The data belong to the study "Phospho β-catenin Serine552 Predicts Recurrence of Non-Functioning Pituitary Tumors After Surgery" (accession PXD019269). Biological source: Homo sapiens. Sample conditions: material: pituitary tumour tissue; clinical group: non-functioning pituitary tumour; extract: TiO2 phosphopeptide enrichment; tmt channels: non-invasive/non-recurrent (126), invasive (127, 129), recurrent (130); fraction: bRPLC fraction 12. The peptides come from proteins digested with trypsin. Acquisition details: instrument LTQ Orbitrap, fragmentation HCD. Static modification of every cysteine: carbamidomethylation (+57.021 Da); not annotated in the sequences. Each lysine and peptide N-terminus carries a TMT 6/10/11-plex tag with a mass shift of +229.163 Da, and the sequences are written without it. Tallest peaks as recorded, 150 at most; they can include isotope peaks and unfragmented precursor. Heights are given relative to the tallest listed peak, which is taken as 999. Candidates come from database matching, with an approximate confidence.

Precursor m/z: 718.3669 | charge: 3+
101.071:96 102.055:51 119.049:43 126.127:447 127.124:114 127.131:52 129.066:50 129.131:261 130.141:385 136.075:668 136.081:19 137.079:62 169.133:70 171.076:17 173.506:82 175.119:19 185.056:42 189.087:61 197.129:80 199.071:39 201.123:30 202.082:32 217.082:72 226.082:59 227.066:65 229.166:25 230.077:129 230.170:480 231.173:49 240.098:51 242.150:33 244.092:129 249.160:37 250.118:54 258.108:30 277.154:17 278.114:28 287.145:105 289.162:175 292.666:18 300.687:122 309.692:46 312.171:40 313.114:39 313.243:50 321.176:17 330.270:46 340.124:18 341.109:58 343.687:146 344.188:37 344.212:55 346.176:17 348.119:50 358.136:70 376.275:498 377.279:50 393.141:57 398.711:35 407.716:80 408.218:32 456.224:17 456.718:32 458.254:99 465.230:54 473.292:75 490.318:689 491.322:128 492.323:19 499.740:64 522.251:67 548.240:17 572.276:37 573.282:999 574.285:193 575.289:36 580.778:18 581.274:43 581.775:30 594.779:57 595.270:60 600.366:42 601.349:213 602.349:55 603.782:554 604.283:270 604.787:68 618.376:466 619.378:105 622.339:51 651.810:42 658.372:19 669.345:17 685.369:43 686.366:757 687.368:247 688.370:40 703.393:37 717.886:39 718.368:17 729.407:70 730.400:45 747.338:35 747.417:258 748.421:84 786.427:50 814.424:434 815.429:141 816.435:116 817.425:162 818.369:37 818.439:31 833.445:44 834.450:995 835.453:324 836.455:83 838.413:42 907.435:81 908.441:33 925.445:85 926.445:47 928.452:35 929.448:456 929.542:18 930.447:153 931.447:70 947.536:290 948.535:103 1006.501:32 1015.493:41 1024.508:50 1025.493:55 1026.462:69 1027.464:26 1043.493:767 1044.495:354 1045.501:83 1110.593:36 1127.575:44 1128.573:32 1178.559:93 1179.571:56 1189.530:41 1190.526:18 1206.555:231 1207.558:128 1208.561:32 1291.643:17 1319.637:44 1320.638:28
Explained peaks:
- imm Q, 101.071
- imm E, 102.055
- reporter, 126.127
- reporter, 127.124
- reporter, 127.131
- reporter, 129.131
- reporter, 130.141
- imm Y, 136.075
- imm Y 13C, 137.079
- SE-CO internal, 189.087
- SE-H2O internal, 199.071
- LS internal, 201.123
- ND-CO internal, 202.082
- SE internal, 217.082
- ND internal, 230.077
- tag ion, 230.170
- tag ion 13C, 231.173
- EQ-H2O internal, 240.098
- LQ internal, 242.150
- QD internal, 244.092
- YL-CO internal, 249.160
- NY-CO internal, 250.118
- EQ internal, 258.108
- YL internal, 277.154
- NY internal, 278.114
- y3++, 309.692
- b1, 344.212
- QDN internal, 358.136
- y1, 376.275
- y1 13C, 377.279
- DNY internal, 393.141
- b2, 458.254
- y2-NH3, 473.292
- y2, 490.318
- y2 13C, 491.322
- y2 13C2, 492.323
- b3, 573.282
- b3 13C, 574.285
- b3 13C2, 575.289
- y3-H2O, 600.366
- y3-NH3, 601.349
- y3-NH3 13C, 602.349
- y3, 618.376
- y3 13C, 619.378
- a4, 658.372
- b4-NH3, 669.345
- b4, 686.366
- b4 13C, 687.368
- b4 13C2, 688.370
- parent+++, 718.368
- y4-H2O, 729.407
- y4, 747.417
- y4 13C, 748.421
- a5, 786.427
- b5, 814.424
- b5 13C, 815.429
- b5 13C2, 816.435
- y5-NH3, 817.425
- y5, 834.450
- y5 13C, 835.453
- y5 13C2, 836.455
- b6, 929.448
- b6 13C, 930.447
- b6 13C2, 931.447
- y6, 947.536
- y6 13C, 948.535
- a7, 1015.493
- b7-NH3, 1026.462
- b7-NH3 13C, 1027.464
- b7, 1043.493
- b7 13C, 1044.495
- b7 13C2, 1045.501
- y7, 1110.593
- a8, 1178.559
- a8 13C, 1179.571
- b8-NH3, 1189.530
- b8-NH3 13C, 1190.526
- b8, 1206.555
- b8 13C, 1207.558
- b8 13C2, 1208.561
- a9, 1291.643
- b9, 1319.637
- b9 13C, 1320.638
What it could be:
1) NNDLQDNYLSEQNK | secure, 99%
Formula: C85[13C]8H147N23[15N]2O33
Matched intensity: 78%
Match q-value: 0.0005
Order not shown by the fragments: none